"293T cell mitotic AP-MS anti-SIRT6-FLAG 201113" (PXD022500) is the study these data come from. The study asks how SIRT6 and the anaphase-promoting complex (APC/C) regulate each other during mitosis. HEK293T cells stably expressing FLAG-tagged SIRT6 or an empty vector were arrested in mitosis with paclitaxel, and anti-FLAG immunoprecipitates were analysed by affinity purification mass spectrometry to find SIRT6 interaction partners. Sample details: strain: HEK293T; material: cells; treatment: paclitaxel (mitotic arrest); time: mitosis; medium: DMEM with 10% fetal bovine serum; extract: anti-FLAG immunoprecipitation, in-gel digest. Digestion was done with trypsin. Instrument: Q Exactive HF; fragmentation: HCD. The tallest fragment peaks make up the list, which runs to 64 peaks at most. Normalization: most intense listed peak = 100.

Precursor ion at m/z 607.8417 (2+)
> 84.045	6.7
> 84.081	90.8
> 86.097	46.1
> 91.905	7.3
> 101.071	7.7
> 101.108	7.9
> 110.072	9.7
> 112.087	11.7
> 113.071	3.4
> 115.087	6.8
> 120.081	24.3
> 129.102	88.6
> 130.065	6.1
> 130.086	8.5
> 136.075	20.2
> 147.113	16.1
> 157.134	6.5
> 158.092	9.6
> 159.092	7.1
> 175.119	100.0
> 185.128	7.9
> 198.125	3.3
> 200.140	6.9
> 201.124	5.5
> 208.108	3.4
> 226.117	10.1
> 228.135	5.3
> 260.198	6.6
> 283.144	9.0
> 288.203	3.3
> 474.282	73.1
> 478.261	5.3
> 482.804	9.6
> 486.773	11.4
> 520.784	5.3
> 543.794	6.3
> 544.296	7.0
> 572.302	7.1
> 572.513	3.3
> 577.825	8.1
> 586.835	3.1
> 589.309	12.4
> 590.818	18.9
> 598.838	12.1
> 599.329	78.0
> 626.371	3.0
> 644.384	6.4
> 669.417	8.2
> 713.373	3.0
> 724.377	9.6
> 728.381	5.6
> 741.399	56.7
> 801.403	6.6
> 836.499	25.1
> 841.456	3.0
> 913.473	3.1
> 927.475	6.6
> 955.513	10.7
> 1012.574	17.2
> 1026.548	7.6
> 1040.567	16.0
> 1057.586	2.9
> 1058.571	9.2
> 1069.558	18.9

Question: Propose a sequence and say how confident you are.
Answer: KNNLRDWLR (firm, 99%)

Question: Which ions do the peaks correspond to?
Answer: 175.119 y1, 288.203 y2, 474.282 y3, 589.309 y4, 486.773 y7++, 543.794 y8++, 626.371 b5, 741.399 b6, 927.475 b7, 1040.567 b8, 520.784 b8++, 158.092 y1-NH3, 728.381 y5-NH3, 955.513 y7-NH3, 478.261 y7-NH3++, 1069.558 y8-NH3, 226.117 b2-NH3, 724.377 b6-NH3, 101.108 a1, 1012.574 a8, 598.838 prec-H2O++, 599.329 prec-NH3++, 200.140 int NL-CO, 228.135 int NL, 84.081 imm K-NH3, 86.097 imm L/I, 112.087 imm R-NH3, 159.092 imm W, 544.296 y8++ isotope